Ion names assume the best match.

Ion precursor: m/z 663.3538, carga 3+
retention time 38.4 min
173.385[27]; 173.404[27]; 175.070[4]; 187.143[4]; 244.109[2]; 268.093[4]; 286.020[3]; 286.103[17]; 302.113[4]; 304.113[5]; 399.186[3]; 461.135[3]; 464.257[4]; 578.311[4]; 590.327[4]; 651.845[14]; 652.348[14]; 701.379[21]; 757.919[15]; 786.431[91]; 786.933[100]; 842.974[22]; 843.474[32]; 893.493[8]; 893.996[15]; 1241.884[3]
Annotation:
mz,ion
464.257,y8^2
578.311,y10^2 +LD
651.845,y11^2 +F
701.379,y12^2 +V
757.919,y13^2 +L
786.431,y14^2 +G
842.974,y15^2 +I
893.493,y16^2 +T
304.113,b3 +DST
286.103,b3-H2O
399.186,b4-H2O
175.070,a2
652.348,y11^2 M+1
786.933,y14^2 M+1
843.474,y15^2 M+1
893.996,y16^2 M+1
Peptide call: DSTIGLVFLDRDQ(deam)APLAR (0.80)
Measured neutral mass: 1987.040 Da

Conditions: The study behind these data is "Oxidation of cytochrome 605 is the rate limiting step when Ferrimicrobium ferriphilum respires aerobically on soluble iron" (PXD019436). Sample: Ferrimicrobium acidiphilum DSM 19497. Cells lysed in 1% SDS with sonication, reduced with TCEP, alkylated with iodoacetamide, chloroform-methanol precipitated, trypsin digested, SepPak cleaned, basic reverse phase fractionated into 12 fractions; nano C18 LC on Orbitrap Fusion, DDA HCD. Experimental condition: run type: fraction series; strain: DSM 19497; material: cells; fraction: basic reverse phase fraction 10. Digestion of the proteins employed trypsin. Data were collected with HCD fragmentation on Orbitrap Fusion.